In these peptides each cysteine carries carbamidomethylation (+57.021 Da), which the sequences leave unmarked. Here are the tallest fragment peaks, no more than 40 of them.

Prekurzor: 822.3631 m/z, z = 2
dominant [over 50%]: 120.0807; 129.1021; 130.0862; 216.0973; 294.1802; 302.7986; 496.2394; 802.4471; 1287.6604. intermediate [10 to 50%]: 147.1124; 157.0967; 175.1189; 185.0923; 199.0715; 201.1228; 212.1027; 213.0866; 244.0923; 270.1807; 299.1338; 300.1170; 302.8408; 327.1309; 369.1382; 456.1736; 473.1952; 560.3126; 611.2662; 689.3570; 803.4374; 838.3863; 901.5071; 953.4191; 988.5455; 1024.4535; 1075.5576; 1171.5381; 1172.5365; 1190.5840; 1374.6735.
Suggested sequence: AGTNEFADNLDSDFK - near certain
Elemental formula: C70H102N18O28
Calculated monoisotopic mass: 1642.7111 Da
Precursor error: +0.3 ppm
Intensity explained: 49%
Backbone bonds with an ion: 8 of 14
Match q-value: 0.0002
Protein match: Small ribosomal subunit protein uS3 (rpsC, B4F1J0)
Organism: Proteus mirabilis
Peak labels: y1 147.1124, y2 294.1802, y4 496.2394, y5 611.2662, y7 838.3863, y8 953.4191, y9 1024.4535, b5 473.1952, y1-18 129.1021, y1-17 130.0862, b3-18 212.1027, b4-17 327.1309, b5-17 456.1736, int TN 216.0973, int NE 244.0923, imm F 120.0807

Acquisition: The study's record names Candida albicans and Proteus mirabilis HI4320. Conditions of this sample: strain: HI4320; medium: KBM cell culture medium; treatment: none (unconditioned medium); time: 5 h. Protease for the digest: trypsin. Acquisition was done on Q Exactive HF.